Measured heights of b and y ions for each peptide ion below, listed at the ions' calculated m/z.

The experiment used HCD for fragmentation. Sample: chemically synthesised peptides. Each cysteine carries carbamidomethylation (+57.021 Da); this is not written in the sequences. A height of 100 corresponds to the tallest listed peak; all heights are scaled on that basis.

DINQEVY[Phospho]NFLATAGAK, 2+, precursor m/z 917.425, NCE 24
803.369/100 y(14)^2
1135.518/100 y(10)
1234.587/83 y(11)
518.293/54 y(6)
447.256/50 y(5)
600.262/50 b(5)
746.348/35 y(13)^2
471.220/34 b(4)
892.489/33 y(9)
1363.629/33 y(12)
346.208/29 y(4)
631.377/29 y(7)
275.171/27 y(3)
343.161/20 b(3)
699.331/19 b(6)
778.446/19 y(8)
229.118/15 b(2)
1203.472/15 b(9)
682.318/10 y(12)^2
942.360/9 b(7)
1316.556/9 b(10)
1387.593/7 b(11)
147.113/6 y(1)
617.797/6 y(11)^2
218.150/4 y(2)
1056.403/4 b(8)
1491.688/4 y(13)
1488.641/3 b(12)
859.911/1 y(15)^2
1605.731/1 y(14)

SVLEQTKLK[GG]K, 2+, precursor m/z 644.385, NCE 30
551.335/100 y(8)^2
187.108/54 b(2)
988.579/50 y(7)
1101.663/40 y(8)
859.536/36 y(6)
731.477/34 y(5)
300.192/27 b(3)
494.793/23 y(7)^2
502.335/22 y(3)
389.251/20 y(2)
147.113/17 y(1)
630.430/16 y(4)
600.869/13 y(9)^2
429.234/12 b(4)
1141.658/11 b(9)
430.272/7 y(6)^2
899.520/7 b(8)
658.341/4 b(6)
557.293/3 b(5)
571.332/3 b(9)^2

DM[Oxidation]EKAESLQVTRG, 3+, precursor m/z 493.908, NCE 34
560.315/100 y(5)
432.257/93 y(4)
333.188/41 y(3)
807.319/21 b(7)
263.070/10 b(2)
392.112/8 b(3)
720.287/8 b(6)
232.140/7 y(2)
591.244/7 b(5)
673.399/7 y(6)
404.163/5 b(7)^2
760.431/5 y(7)
520.207/4 b(4)
360.647/3 b(6)^2
920.403/3 b(8)
960.511/3 y(9)
280.661/2 y(5)^2
337.203/2 y(6)^2
889.474/2 y(8)
216.632/1 y(4)^2
544.807/1 y(10)^2
609.328/1 y(11)^2